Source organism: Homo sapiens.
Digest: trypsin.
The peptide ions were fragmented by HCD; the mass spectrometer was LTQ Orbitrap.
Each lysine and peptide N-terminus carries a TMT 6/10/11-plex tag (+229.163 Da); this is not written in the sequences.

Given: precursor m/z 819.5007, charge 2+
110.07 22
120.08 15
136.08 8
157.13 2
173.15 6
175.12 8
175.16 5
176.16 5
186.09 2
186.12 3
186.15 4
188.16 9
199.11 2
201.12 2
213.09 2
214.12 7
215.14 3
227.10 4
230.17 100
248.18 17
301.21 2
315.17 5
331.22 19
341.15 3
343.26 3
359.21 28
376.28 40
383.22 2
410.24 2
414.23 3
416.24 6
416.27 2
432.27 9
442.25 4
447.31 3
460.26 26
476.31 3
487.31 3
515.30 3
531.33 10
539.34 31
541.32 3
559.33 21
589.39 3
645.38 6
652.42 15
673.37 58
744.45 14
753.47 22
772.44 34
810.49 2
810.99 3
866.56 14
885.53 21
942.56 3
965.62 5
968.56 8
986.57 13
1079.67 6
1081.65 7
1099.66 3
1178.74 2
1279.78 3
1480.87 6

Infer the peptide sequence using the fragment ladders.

The 2+ precursor at m/z 819.5007 corresponds to a neutral mass of 1636.987 Da.

From the C-terminus, the y series, with water plus one proton (19.018) as its origin:
y1 376.28: +357.26 = K(+229.16)
y2 539.34: +163.06 = Y
y3 652.42: +113.08 = L/I
y4 753.47: +101.05 = T
y5 866.56: +113.09 = L/I
y6 965.62: +99.06 = V
y7 1079.67: +114.05 = N
y8 1178.74: +99.07 = V
y9 1279.78: +101.04 = T
Beyond the last y ion, up to the whole peptide (MH+): 358.21 = E with the terminal +229.16

b ladder (N-terminus first), start = proton (1.007):
b1 359.21: +358.20 = E with the terminal +229.16
b2 460.26: +101.05 = T
b3 559.33: +99.07 = V
b4 673.37: +114.04 = N
b5 772.44: +99.07 = V
b6 885.53: +113.09 = L/I
b7 986.57: +101.04 = T
b8 1099.66: +113.09 = L/I
What remains between the final b ion and the whole peptide (MH+, less water)? 520.32 = tentatively K(+229.16) + Y, order unknown

Spectrum assigned to ETVNVITLYK (calc. 1636.981 Da). Telling L from I takes more than these masses.

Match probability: 99%
Assignments: 230.17 [cleaved tag] | 673.37 [b4] | 376.28 [y1] | 772.44 [b5] | 539.34 [y2] | 359.21 [b1] | 460.26 [b2] | 753.47 [y4] | 559.33 [b3] | 885.53 [b6] | 331.22 [a1] | 652.42 [y3] | 744.45 [a5] | 866.56 [y5] | 986.57 [b7] | 531.33 [a3] | 432.27 [a2] | 968.56 [b7-H2O] | 136.08 [imm Y] | 1081.65 [b8-H2O] | 214.12 [int. VN] | 1079.67 [y7] | 645.38 [a4] | 965.62 [y6] | 315.17 [int. TVN] | 442.25 [b2-H2O] | 810.99 [precursor-NH3^2] | 215.14 [int. IT] | 414.23 [int. TVNV] | 1099.66 [b8] | 1279.78 [y9] | 186.12 [int. VN-CO] | 541.32 [b3-H2O] | 201.12 [int. TV] | 810.49 [precursor-H2O^2] | 1178.74 [y8]